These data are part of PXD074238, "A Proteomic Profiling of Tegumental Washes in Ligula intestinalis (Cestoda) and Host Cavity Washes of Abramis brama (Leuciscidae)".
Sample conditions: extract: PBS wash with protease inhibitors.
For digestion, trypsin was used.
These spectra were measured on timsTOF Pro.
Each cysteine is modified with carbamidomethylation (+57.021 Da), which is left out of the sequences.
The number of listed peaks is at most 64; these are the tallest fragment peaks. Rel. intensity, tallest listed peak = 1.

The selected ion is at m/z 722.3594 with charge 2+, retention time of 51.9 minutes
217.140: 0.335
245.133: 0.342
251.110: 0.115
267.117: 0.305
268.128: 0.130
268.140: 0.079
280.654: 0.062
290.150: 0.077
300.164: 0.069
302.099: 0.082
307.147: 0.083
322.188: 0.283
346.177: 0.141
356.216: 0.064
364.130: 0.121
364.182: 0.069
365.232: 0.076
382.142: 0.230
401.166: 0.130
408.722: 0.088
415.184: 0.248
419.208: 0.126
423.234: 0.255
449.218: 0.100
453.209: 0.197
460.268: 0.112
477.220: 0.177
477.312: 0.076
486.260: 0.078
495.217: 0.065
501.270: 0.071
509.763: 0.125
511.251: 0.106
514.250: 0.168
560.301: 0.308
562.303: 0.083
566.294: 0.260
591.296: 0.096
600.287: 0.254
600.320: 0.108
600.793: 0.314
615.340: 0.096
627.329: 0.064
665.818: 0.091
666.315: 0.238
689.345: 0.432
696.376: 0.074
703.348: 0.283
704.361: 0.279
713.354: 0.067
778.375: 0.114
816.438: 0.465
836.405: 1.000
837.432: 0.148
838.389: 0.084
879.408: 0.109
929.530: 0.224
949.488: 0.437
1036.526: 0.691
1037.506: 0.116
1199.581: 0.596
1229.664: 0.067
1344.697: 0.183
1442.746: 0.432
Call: IMYSIFEHTFR
Certainty: 99%
Modifications: none
Molecular formula: C68H98N16O17S
Calculated mass: 1442.7017 Da
Explained intensity: 49%
Bonds covered: 9 of 10
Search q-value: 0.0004
Neutral mass: 1442.704 Da
Ions assigned: 836.41 = y6; 1036.53 = y8; 1199.58 = y9; 949.49 = y7; 689.35 = y5; 245.13 = b2; 217.14 = a2; 600.79 = y9²⁺ isotope; 560.30 = y4; 322.19 = y2; 423.23 = y3; 600.29 = y9²⁺; 382.14 = internal-MYS; 477.22 = b4-H2O; 509.76 = y8-H2O²⁺; 511.25 = b8²⁺; 591.30 = y9-H2O²⁺; 665.82 = y10²⁺; 713.35 = precursor-H2O²⁺
Apparently also in the isolation window: VDGEILLHLYDR, charge 2, m/z 721.89; its peaks: 401.17 = b4; 453.21 = y3; 514.25 = b5; 566.29 = y4; 816.44 = y6; 929.53 = y7